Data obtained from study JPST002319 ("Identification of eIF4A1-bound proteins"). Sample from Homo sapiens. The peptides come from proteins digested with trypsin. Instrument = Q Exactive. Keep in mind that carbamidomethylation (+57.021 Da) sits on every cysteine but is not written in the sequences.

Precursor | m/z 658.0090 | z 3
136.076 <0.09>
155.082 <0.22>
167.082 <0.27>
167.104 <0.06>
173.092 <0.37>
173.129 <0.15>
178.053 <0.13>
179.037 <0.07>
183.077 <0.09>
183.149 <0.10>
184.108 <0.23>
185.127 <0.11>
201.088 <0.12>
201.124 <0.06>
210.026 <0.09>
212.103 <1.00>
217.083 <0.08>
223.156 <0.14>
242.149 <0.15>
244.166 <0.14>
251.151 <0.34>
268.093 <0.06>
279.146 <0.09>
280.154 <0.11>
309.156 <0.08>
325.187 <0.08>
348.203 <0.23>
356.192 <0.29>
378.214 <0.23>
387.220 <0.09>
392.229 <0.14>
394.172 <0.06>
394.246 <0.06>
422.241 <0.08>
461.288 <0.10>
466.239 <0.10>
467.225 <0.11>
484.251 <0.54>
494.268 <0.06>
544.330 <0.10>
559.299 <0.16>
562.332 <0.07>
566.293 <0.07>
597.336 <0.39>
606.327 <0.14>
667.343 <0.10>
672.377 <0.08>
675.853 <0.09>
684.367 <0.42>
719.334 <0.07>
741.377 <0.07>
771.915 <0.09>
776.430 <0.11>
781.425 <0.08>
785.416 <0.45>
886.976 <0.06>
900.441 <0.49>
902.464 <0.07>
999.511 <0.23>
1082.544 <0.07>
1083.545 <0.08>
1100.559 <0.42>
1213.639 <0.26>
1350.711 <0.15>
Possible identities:
1) EAPNPIHLTVDTSLQNGR(+10.01), secure, 99%
Modified residues: a heavy SILAC label on R18 | Molecular formula: C77[13C]6H136N22[15N]4O29 | Precursor error: +0.1 ppm | Intensity explained: 74% | From protein: Eukaryotic translation initiation factor 3 subunit F (EIF3F, O00303) | Protein's organism: Homo sapiens | Neutral mass: 1971.005 Da
What each peak is:
* 173.09 = a2
* 173.13 = TV-CO internal
* 183.08 = b2-H2O
* 184.11 = PN-CO internal
* 185.13 = y1
* 201.09 = b2
* 201.12 = TV internal
* 212.10 = PN internal
* 217.08 = DT internal
* 223.16 = IH-CO internal
* 242.15 = y2
* 251.15 = IH internal
* 309.16 = PNP internal
* 325.19 = NPI internal
* 348.20 = PIH internal
* 356.19 = y3
* 394.17 = b4-H2O
* 422.24 = PNPI internal
* 461.29 = PIHL internal
* 466.24 = y4-H2O
* 467.23 = y4-NH3
* 484.25 = y4
* 559.30 = PNPIH internal
* 562.33 = PIHLT internal
* 597.34 = y5
* 667.34 = y6-NH3
* 675.85 = y12²⁺
* 684.37 = y6
* 771.92 = y14-H2O²⁺
* 785.42 = y7
* 900.44 = y8
* 999.51 = y9
* 1082.54 = y10-H2O
* 1083.55 = y10-H2O 13C
* 1100.56 = y10
* 1213.64 = y11
* 1350.71 = y12